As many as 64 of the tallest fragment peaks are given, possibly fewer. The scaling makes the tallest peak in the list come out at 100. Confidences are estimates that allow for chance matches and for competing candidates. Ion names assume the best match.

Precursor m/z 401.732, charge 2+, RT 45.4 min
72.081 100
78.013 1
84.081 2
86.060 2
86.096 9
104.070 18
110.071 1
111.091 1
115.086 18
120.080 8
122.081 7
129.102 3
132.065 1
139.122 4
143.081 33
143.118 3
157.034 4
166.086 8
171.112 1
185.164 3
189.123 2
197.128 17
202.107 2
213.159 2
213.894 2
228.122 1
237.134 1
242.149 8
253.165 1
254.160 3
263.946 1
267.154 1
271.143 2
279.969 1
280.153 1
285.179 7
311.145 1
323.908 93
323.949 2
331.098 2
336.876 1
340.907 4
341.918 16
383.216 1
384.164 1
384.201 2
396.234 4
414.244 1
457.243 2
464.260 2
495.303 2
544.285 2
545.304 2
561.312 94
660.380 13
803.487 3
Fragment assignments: 166.086 -> y1 +F, 464.260 -> y4 +RAA, 561.312 -> y5 +P, 660.380 -> y6 +V, 143.081 -> b2 +AA, 242.149 -> b3 +V, 495.303 -> b5 +PR, 544.285 -> y5-NH3, 115.086 -> a2, 143.118 -> int. AV-CO, 171.112 -> int. AV, 197.128 -> int. VP, 254.160 -> int. PR, 396.234 -> int. PRAA, 72.081 -> Imm-V, 120.080 -> Imm-F
Candidates:
- AAVPRAAF (prob. 0.99)
Modified residues: none; Molecular formula: C37H59N11O9; Share of listed intensity explained: 60%; Backbone bonds with an ion: 5 of 7; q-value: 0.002; Taxon: Homo sapiens

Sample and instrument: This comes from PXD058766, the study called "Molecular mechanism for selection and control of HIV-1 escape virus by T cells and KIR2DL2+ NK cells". Species listed for the study: Homo sapiens and Human immunodeficiency virus 1. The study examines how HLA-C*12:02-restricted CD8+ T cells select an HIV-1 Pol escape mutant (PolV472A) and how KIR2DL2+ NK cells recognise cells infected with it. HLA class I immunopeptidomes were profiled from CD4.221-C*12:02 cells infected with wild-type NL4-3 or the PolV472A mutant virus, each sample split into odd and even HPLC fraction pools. Was there a digestion step? No, the peptides were measured without protease treatment. Measured on Q Exactive HF.